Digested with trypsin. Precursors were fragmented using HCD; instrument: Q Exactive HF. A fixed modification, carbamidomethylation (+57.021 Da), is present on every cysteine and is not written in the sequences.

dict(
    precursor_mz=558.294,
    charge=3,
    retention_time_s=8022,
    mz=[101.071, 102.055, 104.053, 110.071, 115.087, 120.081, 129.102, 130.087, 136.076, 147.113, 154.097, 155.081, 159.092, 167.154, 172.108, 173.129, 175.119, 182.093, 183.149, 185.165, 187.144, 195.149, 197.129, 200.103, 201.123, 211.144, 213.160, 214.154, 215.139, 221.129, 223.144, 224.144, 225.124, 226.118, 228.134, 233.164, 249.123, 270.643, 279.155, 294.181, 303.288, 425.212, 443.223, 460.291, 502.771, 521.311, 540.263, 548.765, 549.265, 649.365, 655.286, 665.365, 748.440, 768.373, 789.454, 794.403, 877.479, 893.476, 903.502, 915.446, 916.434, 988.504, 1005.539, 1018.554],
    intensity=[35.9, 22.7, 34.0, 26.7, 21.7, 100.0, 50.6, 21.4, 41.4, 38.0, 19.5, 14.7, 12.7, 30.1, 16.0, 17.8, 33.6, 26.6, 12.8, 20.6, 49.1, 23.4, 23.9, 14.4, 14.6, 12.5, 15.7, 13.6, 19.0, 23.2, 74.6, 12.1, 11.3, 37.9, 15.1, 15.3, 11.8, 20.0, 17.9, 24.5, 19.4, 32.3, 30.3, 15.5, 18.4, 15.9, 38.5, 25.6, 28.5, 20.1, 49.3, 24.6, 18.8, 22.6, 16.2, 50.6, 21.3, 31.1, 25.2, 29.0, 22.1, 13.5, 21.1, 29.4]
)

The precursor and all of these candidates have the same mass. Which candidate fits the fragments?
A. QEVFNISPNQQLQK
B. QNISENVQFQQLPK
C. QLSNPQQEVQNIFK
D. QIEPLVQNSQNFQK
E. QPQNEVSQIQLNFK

Answer: C

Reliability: confident, 99%
Ion assignments: 147.113: y1, 294.181: y2, 521.311: y4, 649.365: y5, 748.440: y6, 877.479: y7, 1005.539: y8, 443.223: b4, 129.102: y1-H2O, 130.087: y1-NH3, 988.504: y8-NH3, 225.124: b2-NH3, 425.212: b4-H2O, 101.071: a1, 214.154: a2, 102.055: Imm-E, 120.081: Imm-F